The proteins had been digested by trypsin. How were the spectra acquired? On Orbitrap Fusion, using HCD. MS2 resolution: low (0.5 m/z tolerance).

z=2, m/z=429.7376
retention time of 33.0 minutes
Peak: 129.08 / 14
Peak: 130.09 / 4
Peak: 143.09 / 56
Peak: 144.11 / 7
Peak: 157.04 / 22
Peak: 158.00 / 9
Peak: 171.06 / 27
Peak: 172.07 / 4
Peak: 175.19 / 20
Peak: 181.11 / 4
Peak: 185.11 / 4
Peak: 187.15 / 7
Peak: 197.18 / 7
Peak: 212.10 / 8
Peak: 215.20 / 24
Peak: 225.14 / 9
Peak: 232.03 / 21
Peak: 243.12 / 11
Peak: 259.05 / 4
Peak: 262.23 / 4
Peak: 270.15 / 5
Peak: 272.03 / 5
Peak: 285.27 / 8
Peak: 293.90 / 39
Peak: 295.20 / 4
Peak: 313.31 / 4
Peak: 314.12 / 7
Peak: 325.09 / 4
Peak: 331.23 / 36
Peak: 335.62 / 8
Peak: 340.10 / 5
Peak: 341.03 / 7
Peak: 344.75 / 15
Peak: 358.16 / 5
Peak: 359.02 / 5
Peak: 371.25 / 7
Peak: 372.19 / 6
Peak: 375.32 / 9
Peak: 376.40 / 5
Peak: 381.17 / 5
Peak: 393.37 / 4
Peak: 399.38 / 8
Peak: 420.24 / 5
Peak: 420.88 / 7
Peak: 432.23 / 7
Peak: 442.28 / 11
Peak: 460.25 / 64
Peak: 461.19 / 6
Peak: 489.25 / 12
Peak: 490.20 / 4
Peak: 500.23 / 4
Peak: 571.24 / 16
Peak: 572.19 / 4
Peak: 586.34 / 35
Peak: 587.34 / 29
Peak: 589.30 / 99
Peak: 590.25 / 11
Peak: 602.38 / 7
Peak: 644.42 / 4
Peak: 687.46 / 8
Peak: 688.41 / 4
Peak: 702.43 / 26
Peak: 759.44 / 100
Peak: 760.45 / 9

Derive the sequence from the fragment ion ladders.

In neutral form, the 2+ precursor at m/z 429.7376 has a mass of 857.461 Da.

y series, read from the C-terminus, starting from water plus a proton (19.018):
y1 175.19: +156.17 = R
y2 232.03: +56.84 = G
y3 331.23: +99.20 = V
y4 460.25: +129.02 = E
y5 589.30: +129.05 = E
y6 702.43: +113.13 = L/I
y7 759.44: +57.01 = G
Delta mass, final y ion to intact peptide (MH+): 99.03 = V

b series, read from the N-terminus, beginning at a proton (1.007):
b(n) 157.04: +156.03 = a gap consistent with R, or G + V
b(n) 270.15: +113.11 = L/I
b(n) 399.38: +129.23 = E

The matching peptide is VGLEEVGR; 857.461 Da is its calculated mass. Telling L from I takes more than these masses.

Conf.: 99%
Peak annotations:
129.08,a2+
157.04,b2+
175.19,y1+
215.20,y2-NH3+
232.03,y2+
270.15,b3+
295.20,y5++
313.31,y3-H2O+
331.23,y3+
381.17,b4-H2O+
399.38,b4+
442.28,y4-H2O+
460.25,y4+
461.19,y4+ M+1
589.30,y5+
590.25,y5+ M+1
702.43,y6+
759.44,y7+
760.45,y7+ M+1